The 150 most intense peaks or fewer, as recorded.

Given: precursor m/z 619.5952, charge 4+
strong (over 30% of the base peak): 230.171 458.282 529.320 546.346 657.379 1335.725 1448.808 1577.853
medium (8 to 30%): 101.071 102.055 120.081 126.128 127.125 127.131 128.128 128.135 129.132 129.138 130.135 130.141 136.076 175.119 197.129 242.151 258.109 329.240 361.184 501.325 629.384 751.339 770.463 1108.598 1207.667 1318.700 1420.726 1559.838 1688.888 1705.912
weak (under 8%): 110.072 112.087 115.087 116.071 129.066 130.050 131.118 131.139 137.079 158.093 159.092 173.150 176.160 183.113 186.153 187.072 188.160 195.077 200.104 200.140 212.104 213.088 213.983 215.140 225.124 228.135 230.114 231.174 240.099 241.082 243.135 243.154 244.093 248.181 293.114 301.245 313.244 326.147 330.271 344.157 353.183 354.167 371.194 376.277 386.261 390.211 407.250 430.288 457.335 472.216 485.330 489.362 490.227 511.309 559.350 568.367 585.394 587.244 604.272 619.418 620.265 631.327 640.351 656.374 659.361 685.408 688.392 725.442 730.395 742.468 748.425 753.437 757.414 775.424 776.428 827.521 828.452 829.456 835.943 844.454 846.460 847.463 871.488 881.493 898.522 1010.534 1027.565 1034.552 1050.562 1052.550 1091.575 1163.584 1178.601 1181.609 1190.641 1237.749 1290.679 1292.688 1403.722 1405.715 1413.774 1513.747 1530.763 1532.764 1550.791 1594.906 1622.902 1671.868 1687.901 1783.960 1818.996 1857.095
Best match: (tmt)-VEAQLQELQVK(tmt)FNEGER
Match probability: 0.99
Modifications: a TMT 6/10/11-plex tag on the N-terminus and a TMT 6/10/11-plex tag on K11
Theoretical neutral mass: 2474.3535 Da
Mass error: -0.7 ppm
Intensity explained: 78%
Bonds covered: 15 of 16
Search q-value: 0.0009
Protein: Myosin-9 (MYH9, P35579)
Species: Homo sapiens
Observed mass: 2474.352 Da
Residues the ladder does not order: G15-E16
Assigned peaks: 101.071 [Q immonium]; 102.055 [E immonium]; 112.087 [R-17 immonium]; 120.081 [F immonium]; 126.128 [reporter ion]; 127.125 [reporter ion]; 127.131 [reporter ion]; 128.128 [reporter ion]; 128.135 [reporter ion]; 129.132 [reporter ion]; 129.138 [reporter ion]; 130.135 [reporter ion]; 130.141 [reporter ion]; 131.139 [reporter ion]; 158.093 [y(1)-17]; 175.119 [y(1)]; 187.072 [int(EG)]; 200.104 [int(AQ)]; 200.140 [int(QV-28)]; 215.140 [int(EL-28)]; 225.124 [int(EL-18)]; 228.135 [int(QV)]; 230.114 [int(QE-28)]; 230.171 [intact tag]; 231.174 [intact tag 13C]; 240.099 [int(QE-18)]; 242.151 [int(QL)]; 243.135 [int(EL)]; 243.154 [int(QL) 13C]; 244.093 [int(NE)]; 258.109 [int(QE)]; 301.245 [a(1)]; 329.240 [b(1)]; 344.157 [y(3)-17]; 353.183 [int(LQE-18)]; 361.184 [y(3)]; 371.194 [int(LQE)]; 430.288 [a(2)]; 457.335 [int(VK(tmt))]; 458.282 [b(2)]; 472.216 [y(4)-18]; 490.227 [y(4)]; 501.325 [a(3)]; 511.309 [b(3)-18]; 529.320 [b(3)]; 585.394 [int(QVK(tmt))]; 587.244 [y(5)-17]; 604.272 [y(5)]; 629.384 [a(4)]; 640.351 [b(4)-17]; 657.379 [b(4)]; 659.361 [y(9)-18^2+]; 742.468 [a(5)]; 748.425 [int(K(tmt)FNE)]; 751.339 [y(6)]; 753.437 [b(5)-17]; 770.463 [b(5)]; 844.454 [y(12)-18^2+]; 881.493 [b(6)-17]; 898.522 [b(6)]; 1010.534 [b(7)-17]; 1027.565 [b(7)]; 1091.575 [y(7)-17]; 1108.598 [y(7)]; 1190.641 [y(8)-17]; 1207.667 [y(8)]; 1318.700 [y(9)-17]; 1335.725 [y(9)]; 1448.808 [y(10)]; 1559.838 [y(11)-18]; 1577.853 [y(11)]; 1687.901 [y(12)-18]; 1688.888 [y(12)-17]; 1705.912 [y(12)]; 1818.996 [y(13)]

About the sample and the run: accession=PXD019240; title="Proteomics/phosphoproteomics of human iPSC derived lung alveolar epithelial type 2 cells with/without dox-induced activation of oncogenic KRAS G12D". Material from Homo sapiens was analysed. Recorded for this sample: strain: iPSC line with NKX2-1 GFP and SFTPC tdTomato reporters; material: iPSC-derived alveolar epithelial type 2 cells; genotype: doxycycline-inducible KRAS G12D in AAVS1; extract: whole proteome; tmt mix: doxycycline vs vehicle. Peptides were generated by digestion with trypsin. Run on Q Exactive HF-X. Fragment peaks have been charge-reduced to 1+ wherever their charge could be determined.